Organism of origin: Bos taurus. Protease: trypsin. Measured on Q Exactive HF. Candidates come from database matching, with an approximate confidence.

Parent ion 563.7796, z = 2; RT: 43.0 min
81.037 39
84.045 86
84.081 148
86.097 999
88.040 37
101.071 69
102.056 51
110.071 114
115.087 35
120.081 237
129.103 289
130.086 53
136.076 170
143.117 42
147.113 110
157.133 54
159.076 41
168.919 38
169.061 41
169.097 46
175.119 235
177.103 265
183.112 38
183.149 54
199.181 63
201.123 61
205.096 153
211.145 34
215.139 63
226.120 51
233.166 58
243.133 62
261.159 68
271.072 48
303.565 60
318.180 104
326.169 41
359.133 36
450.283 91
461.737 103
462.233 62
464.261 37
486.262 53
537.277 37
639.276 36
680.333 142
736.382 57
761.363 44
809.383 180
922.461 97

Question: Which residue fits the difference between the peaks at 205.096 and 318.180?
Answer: The residue matching the gap of 113.084 is leucine or isoleucine (L/I), residue mass 113.084.

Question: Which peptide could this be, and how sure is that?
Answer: GFLEDDFRK (prob. 0.99)

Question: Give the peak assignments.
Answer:
y1 +K: 147.113
y3 +FR: 450.283
y5 +DD: 680.333
y6 +E: 809.383
y7 +L: 922.461
y7²⁺: 461.737
b2 +GF: 205.096
b3 +L: 318.180
y1-H2O: 129.103
y1-NH3: 130.086
a2: 177.103
LE-CO internal: 215.139
FL-CO internal: 233.166
LE internal: 243.133
FL internal: 261.159
immonium E-H2O: 84.045
immonium K-NH3: 84.081
immonium L/I: 86.097
immonium D: 88.040
immonium E: 102.056
immonium F: 120.081